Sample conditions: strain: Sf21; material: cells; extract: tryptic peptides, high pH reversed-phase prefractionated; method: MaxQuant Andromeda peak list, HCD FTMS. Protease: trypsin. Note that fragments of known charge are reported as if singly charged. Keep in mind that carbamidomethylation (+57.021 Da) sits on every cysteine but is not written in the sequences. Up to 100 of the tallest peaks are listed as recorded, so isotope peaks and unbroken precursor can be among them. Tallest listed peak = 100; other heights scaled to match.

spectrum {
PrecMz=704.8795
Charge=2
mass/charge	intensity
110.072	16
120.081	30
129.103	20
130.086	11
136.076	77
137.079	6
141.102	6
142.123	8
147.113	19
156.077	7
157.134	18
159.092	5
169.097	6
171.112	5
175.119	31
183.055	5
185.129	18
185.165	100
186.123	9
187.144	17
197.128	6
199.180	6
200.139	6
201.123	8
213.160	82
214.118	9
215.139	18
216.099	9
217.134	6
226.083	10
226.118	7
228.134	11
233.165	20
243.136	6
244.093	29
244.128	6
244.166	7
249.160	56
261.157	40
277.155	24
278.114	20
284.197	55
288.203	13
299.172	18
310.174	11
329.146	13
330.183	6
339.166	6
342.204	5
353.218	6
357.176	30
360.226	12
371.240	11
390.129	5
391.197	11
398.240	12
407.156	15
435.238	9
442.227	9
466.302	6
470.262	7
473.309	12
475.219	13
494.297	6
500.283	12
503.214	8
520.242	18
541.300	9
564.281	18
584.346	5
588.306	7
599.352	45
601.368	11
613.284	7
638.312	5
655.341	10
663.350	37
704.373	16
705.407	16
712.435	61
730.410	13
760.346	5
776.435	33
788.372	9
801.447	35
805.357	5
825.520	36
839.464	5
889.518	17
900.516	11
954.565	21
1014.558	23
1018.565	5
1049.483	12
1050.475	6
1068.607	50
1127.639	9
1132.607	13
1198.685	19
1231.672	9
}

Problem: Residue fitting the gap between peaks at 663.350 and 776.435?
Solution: Gap of 113.085 observed, consistent with residue mass 113.084 for leucine or isoleucine (L/I).

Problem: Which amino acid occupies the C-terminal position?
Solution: Residue: arginine (R).

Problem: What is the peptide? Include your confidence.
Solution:
* IYNELIVELM[Oxidation]R (prob. 99%)

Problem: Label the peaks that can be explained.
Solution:
136.08,immonium Y
712.44,y6-CH4SO
249.16,a2
1068.61,y9-CH4SO
599.35,y5-CH4SO
663.35,y5
825.52,y7-CH4SO
776.44,y6
175.12,y1
357.18,NEL internal
277.16,b2
954.57,y8-CH4SO
520.24,b4
564.28,y4
889.52,y7
407.16,YNE internal
1132.61,y9
500.28,y4-CH4SO
391.20,b3
371.24,y3-CH4SO
435.24,y3
1231.67,y10-CH4SO
503.21,b4-NH3
470.26,NELI internal
137.08,immonium Y 13C
339.17,NEL-H2O internal
1018.57,y8
342.20,IVE internal

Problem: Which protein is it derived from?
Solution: SFRICE_009718 (SFRICE_009718, A0A2H1VLI5, Spodoptera frugiperda), residues 1185 to 1195 (shared; other genes: 1).

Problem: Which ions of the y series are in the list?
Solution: y1, y3, y4, y5, y6, y7, y8 and y9.